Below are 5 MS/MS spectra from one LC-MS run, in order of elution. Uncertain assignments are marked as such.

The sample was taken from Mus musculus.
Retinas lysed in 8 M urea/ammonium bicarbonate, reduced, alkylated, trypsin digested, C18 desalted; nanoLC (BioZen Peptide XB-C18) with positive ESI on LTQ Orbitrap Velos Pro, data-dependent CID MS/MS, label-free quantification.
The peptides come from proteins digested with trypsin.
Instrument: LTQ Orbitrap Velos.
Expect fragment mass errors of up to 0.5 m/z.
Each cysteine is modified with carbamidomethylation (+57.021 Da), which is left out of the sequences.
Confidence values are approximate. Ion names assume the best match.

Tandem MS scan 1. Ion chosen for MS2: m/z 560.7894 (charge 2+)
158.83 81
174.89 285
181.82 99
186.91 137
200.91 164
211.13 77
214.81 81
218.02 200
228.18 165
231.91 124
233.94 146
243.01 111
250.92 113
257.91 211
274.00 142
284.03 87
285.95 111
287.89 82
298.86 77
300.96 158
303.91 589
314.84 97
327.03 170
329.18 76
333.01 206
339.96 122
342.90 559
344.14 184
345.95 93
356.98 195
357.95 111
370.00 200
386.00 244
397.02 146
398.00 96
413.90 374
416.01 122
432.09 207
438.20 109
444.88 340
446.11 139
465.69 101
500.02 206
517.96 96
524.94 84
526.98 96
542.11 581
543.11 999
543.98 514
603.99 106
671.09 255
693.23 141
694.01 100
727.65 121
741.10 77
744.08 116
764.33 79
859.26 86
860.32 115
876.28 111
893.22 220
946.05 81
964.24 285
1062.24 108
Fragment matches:
174.89 → y1 +R
693.23 → y7
764.33 → y8 +A
893.22 → y9 +E
964.24 → y10 +A
356.98 → b3 +RAE
671.09 → b7
859.26 → b9 +ST
345.95 → y3-NH3
339.96 → b3-NH3
741.10 → b8-NH3
329.18 → a3
Best match: RAEATAASTSR, 90%
Precursor mass error: +0.9 ppm
Share of listed intensity explained: 16%
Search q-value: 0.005
From protein: Synaptosomal-associated protein 29 (Snap29, Q9ERB0)
Species: Mus musculus

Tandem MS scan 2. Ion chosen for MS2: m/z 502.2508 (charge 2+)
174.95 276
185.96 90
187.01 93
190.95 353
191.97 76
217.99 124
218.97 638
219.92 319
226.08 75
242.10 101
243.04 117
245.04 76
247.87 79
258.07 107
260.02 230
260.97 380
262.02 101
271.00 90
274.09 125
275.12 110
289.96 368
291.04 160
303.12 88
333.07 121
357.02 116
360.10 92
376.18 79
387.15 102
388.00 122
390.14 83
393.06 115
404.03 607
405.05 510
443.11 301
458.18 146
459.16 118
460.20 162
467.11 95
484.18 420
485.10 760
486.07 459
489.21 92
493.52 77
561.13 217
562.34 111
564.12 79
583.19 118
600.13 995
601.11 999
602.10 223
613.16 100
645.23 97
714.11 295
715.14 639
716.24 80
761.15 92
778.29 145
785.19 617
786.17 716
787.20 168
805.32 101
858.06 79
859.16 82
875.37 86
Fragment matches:
260.97 → y2 +NK
600.13 → y5 +PNQ
714.11 → y6 +N
785.19 → y7 +A
393.06 → y7++
218.97 → b2 +FA
289.96 → b3 +A
404.03 → b4 +N
190.95 → a2
376.18 → a4
Best match: FAANPNQNK, 45%; anything else, 55%

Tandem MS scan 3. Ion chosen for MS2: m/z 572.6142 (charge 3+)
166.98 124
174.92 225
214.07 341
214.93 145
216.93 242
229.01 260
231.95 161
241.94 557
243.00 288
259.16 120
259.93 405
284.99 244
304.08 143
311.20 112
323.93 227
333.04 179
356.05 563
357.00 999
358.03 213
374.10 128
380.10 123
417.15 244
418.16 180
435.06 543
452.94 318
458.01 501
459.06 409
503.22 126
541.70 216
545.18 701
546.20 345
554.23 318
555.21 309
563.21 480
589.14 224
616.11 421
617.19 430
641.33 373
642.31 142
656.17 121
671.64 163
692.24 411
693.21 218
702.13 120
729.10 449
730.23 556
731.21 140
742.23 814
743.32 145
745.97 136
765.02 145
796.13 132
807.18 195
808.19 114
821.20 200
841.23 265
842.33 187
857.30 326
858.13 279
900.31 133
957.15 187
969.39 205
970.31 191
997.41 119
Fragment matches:
174.92 → y1 +R
417.15 → y3 +QN
554.23 → y4 +H
641.33 → y5 +S
742.23 → y6 +T
841.23 → y7 +V
969.39 → y8 +Q
323.93 → y8+++
541.70 → y9++ +I
671.64 → y11++ +PY
729.10 → y12++ +N
259.93 → b2 +QM
374.10 → b3 +N
241.94 → b2-H2O
616.11 → b5-H2O
231.95 → a2
642.31 → y5 isotope
743.32 → y6 isotope
Best match: QMNPYIQVTSHQNR, 99%
Precursor mass error: -0.1 ppm
Share of listed intensity explained: 30%
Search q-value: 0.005
From protein: Ubiquitin-like modifier-activating enzyme 1 (Uba1, Q02053)
Species: Mus musculus

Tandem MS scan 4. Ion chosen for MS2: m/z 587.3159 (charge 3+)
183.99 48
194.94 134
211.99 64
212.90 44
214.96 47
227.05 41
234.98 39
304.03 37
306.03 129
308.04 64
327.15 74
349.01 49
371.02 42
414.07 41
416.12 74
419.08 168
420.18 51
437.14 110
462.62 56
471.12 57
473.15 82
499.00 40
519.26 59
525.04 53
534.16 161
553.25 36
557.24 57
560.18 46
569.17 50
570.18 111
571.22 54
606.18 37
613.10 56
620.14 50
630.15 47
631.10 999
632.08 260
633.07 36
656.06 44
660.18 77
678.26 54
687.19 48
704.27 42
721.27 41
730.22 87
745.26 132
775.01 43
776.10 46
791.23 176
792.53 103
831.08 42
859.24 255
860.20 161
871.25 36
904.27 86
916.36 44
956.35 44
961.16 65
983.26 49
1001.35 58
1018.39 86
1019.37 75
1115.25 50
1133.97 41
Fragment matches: none
Best match: no reliable match

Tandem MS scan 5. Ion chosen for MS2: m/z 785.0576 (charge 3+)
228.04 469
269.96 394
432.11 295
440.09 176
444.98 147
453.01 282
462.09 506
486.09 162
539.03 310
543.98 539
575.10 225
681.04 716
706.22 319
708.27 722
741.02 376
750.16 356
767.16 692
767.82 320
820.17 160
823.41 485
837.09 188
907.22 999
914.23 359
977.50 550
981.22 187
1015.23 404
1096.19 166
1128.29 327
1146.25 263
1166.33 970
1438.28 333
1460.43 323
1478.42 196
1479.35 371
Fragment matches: none
Best match: none found